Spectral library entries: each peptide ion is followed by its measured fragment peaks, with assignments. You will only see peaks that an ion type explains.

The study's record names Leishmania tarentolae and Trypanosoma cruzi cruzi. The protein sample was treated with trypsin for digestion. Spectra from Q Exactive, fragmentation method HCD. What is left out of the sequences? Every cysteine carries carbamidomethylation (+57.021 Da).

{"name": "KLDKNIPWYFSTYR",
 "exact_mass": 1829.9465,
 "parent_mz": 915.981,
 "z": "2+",
 "peaks": [[136.076, 6, "Imm-Y"], [175.119, 10, "y(1)"], [242.187, 2, "b(2)"], [244.129, 8, "internal-DK"], [284.138, 2, "internal-PW"], [339.201, 4, "b(3)-H2O"], [356.229, 3, "internal-KNI"], [357.215, 14, "b(3)"], [358.173, 3, "internal-DKN"], [471.259, 5, "internal-LDKN"], [485.309, 14, "b(4)"], [526.263, 4, "y(4)"], [581.337, 11, "b(5)-H2O"], [582.325, 6, "b(5)-NH3"], [599.349, 4, "b(5)"], [673.326, 3, "y(5)"], [684.441, 11, "a(6)"], [694.427, 4, "b(6)-H2O"], [695.414, 9, "b(6)-NH3"], [712.438, 25, "b(6)"], [809.488, 3, "b(7)"], [836.395, 5, "y(6)"], [1022.476, 3, "y(7)"], [1102.509, 3, "y(8)-NH3"], [1119.528, 100, "y(8)"], [1158.642, 3, "b(9)"], [1232.611, 12, "y(9)"], [1346.660, 17, "y(10)"], [1474.745, 8, "y(11)"]]}
Probability: 99%

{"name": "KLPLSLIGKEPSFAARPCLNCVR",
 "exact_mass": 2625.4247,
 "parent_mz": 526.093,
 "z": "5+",
 "peaks": [[183.149, 31, "internal-LP-CO"], [186.124, 80, "internal-GK"], [201.123, 13, "internal-LS"], [211.143, 15, "internal-LP"], [242.186, 14, "b(2)"], [280.165, 19, "internal-PLS-H2O"], [297.156, 15, "internal-GKE-H2O"], [298.177, 37, "internal-PLS"], [315.166, 50, "internal-GKE"], [383.261, 10, "b(7)²⁺"], [411.261, 33, "internal-LPLS"], [428.249, 47, "internal-IGKE"], [452.323, 17, "b(4)"], [511.362, 13, "a(5)"], [521.346, 27, "b(5)-H2O"], [539.355, 36, "b(5)"], [540.351, 13, "b(10)²⁺"], [548.261, 18, "y(4)"], [573.291, 11, "y(9)²⁺"], [608.808, 33, "y(10)²⁺"], [624.440, 15, "a(6)"], [652.438, 52, "b(6)"], [682.346, 19, "y(11)²⁺"], [725.859, 12, "y(12)²⁺"], [765.377, 9, "y(13)-H2O²⁺"], [774.384, 100, "y(13)²⁺"], [838.902, 29, "y(14)²⁺"], [918.428, 18, "y(7)"]]}
Probability: 99%